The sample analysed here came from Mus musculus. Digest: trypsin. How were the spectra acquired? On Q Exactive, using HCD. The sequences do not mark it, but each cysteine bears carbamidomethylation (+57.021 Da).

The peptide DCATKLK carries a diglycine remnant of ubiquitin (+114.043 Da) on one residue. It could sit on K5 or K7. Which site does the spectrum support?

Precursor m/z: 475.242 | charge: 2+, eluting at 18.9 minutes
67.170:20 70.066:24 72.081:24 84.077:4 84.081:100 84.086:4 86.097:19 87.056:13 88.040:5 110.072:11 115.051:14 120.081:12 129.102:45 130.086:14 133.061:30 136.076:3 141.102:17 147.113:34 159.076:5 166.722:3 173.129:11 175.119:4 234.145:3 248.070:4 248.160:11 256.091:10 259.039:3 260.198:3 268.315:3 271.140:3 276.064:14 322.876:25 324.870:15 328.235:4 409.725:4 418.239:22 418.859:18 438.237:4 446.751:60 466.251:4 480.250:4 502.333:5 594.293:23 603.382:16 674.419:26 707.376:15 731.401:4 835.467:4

It is K5, and not K7, that fits y1 at 147.113 and y2 at 260.198. The location is K5: DCATK(gg)LK.

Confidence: 0.99
Ion assignments: 84.081 -> K-NH3 immonium, 86.097 -> L/I immonium, 88.040 -> a1, 129.102 -> y1-H2O, 130.086 -> y1-NH3, 147.113 -> y1, 248.070 -> a2, 260.198 -> y2, 276.064 -> b2, 502.333 -> y3, 603.382 -> y4, 674.419 -> y5